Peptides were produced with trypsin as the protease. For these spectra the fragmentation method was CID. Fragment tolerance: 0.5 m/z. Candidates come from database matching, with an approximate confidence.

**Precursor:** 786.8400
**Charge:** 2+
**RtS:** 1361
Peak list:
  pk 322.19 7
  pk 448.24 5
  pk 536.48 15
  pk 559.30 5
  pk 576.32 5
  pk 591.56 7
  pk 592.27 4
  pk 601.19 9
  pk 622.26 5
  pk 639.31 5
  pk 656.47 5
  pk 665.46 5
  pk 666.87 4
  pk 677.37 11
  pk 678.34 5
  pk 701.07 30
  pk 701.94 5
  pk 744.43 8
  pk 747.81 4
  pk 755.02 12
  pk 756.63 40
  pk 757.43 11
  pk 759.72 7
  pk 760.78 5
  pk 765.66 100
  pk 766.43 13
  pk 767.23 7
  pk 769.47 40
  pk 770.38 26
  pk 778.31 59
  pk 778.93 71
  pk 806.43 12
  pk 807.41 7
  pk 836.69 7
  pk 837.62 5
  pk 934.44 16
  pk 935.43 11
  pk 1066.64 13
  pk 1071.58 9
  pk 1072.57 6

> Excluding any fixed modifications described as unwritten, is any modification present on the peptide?
Yes, report carbamylation on the N-terminus and carbamidomethylation on C10.

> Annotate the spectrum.
precursor-H2O++ 778.31 | y11++ 701.07 | y7 934.44 | y8++ 536.48 | y6 806.43 | y5 677.37 | y7 13C 935.43 | y8 1071.58 | y9++ 601.19 | y6 13C 807.41 | y8 13C 1072.57 | y3 448.24 | y10++ 665.46 | b5 639.31 | y5 13C 678.34 | y4 576.32 | b5-NH3 622.26 | y4-NH3 559.30

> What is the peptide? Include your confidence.
[Carbamyl]-EAEEHQETQC[Carbamidomethyl]LR
Posterior probability: 85%
Other contenders: none of these 15%

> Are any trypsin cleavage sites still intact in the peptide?
No missed cleavages.

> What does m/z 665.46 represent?
The identity of the m/z 665.46 peak is y10++: the last 10 residues (EEHQETQCLR), charge 2+.

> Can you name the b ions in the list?
b5.